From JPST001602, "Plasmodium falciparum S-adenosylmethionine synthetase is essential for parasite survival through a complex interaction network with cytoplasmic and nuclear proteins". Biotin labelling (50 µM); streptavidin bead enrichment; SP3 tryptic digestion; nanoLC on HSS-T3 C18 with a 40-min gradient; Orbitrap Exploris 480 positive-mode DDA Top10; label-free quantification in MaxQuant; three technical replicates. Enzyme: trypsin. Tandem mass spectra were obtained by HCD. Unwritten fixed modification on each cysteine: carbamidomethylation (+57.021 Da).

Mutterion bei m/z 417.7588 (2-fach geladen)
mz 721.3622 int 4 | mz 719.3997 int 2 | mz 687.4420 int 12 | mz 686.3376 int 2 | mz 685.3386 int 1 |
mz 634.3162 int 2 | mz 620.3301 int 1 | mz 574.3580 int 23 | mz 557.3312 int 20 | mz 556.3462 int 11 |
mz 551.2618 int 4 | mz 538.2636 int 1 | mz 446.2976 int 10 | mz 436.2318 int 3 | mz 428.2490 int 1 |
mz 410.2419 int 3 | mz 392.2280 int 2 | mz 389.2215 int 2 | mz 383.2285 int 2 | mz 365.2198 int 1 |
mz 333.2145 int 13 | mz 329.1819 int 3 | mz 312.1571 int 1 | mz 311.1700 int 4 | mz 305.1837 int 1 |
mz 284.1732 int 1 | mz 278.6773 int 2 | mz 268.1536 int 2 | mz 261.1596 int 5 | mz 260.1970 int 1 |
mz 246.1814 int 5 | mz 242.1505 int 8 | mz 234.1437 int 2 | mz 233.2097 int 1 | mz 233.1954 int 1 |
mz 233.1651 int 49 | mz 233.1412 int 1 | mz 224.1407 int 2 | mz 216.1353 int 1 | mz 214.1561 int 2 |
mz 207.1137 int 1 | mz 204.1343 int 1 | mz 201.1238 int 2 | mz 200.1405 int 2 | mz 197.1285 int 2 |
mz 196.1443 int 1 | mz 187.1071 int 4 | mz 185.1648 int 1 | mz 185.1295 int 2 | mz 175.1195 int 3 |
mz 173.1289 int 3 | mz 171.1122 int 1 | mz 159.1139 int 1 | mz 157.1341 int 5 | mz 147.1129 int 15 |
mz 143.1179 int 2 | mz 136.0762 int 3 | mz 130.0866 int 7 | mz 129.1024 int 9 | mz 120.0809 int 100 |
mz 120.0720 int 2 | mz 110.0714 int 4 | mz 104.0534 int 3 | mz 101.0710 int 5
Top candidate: FIQLSVK (99%)
Modifications: none
Monoisotopic mass: 833.5011 Da
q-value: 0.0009
Stretches of unproven order: none
Peak annotations:
mz 721.3622 int 4 ion none | mz 719.3997 int 2 ion none | mz 687.4420 int 12 ion y6 | mz 686.3376 int 2 ion none | mz 685.3386 int 1 ion none |
mz 634.3162 int 2 ion none | mz 620.3301 int 1 ion none | mz 574.3580 int 23 ion y5 | mz 557.3312 int 20 ion y5-17 | mz 556.3462 int 11 ion y5-18 |
mz 551.2618 int 4 ion none | mz 538.2636 int 1 ion none | mz 446.2976 int 10 ion y4 | mz 436.2318 int 3 ion none | mz 428.2490 int 1 ion int(QLSV) |
mz 410.2419 int 3 ion none | mz 392.2280 int 2 ion none | mz 389.2215 int 2 ion b3 | mz 383.2285 int 2 ion none | mz 365.2198 int 1 ion none |
mz 333.2145 int 13 ion y3 | mz 329.1819 int 3 ion int(QLS) | mz 312.1571 int 1 ion none | mz 311.1700 int 4 ion int(QLS-18) | mz 305.1837 int 1 ion none |
mz 284.1732 int 1 ion none | mz 278.6773 int 2 ion y5-18^2 | mz 268.1536 int 2 ion none | mz 261.1596 int 5 ion b2 | mz 260.1970 int 1 ion none |
mz 246.1814 int 5 ion y2 | mz 242.1505 int 8 ion int(IQ) | mz 234.1437 int 2 ion none | mz 233.2097 int 1 ion none | mz 233.1954 int 1 ion none |
mz 233.1651 int 49 ion a2 | mz 233.1412 int 1 ion none | mz 224.1407 int 2 ion none | mz 216.1353 int 1 ion none | mz 214.1561 int 2 ion int(IQ-28) |
mz 207.1137 int 1 ion none | mz 204.1343 int 1 ion none | mz 201.1238 int 2 ion int(LS) | mz 200.1405 int 2 ion none | mz 197.1285 int 2 ion none |
mz 196.1443 int 1 ion none | mz 187.1071 int 4 ion int(SV) | mz 185.1648 int 1 ion none | mz 185.1295 int 2 ion none | mz 175.1195 int 3 ion none |
mz 173.1289 int 3 ion int(LS-28) | mz 171.1122 int 1 ion none | mz 159.1139 int 1 ion int(SV-28) | mz 157.1341 int 5 ion none | mz 147.1129 int 15 ion y1 |
mz 143.1179 int 2 ion none | mz 136.0762 int 3 ion none | mz 130.0866 int 7 ion y1-17 | mz 129.1024 int 9 ion y1-18 | mz 120.0809 int 100 ion imm(F) |
mz 120.0720 int 2 ion none | mz 110.0714 int 4 ion none | mz 104.0534 int 3 ion none | mz 101.0710 int 5 ion imm(Q)